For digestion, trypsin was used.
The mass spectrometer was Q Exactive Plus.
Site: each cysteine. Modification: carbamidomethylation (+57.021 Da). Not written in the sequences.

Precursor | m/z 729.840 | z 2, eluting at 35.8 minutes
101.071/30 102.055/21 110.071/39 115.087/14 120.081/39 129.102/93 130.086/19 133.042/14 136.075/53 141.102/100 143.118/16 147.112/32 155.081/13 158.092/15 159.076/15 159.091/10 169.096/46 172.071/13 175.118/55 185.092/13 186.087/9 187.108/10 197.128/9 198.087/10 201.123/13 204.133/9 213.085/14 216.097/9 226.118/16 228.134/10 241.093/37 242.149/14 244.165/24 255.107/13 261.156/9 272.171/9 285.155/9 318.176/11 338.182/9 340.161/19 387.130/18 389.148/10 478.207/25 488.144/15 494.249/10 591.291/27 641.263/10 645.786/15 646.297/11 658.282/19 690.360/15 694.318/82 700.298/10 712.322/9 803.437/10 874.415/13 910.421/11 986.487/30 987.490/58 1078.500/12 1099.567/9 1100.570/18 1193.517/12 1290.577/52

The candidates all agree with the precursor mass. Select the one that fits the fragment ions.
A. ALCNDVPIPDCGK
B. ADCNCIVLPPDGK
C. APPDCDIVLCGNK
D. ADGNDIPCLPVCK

Option C.

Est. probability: 99%
Ion assignments: {"141.102": "a2", "129.102": "y1-H2O", "694.318": "y12²⁺", "1290.577": "y11", "169.096": "b2", "147.112": "y1", "591.291": "y5", "478.207": "y4", "130.086": "y1-NH3", "645.786": "y11²⁺", "690.360": "y6", "488.144": "internal PDCD", "133.042": "C(cam) immonium", "1078.500": "y9", "1193.517": "y10", "318.176": "y3", "700.298": "internal PDCDIV", "389.148": "internal CDI", "803.437": "y7", "261.156": "y2"}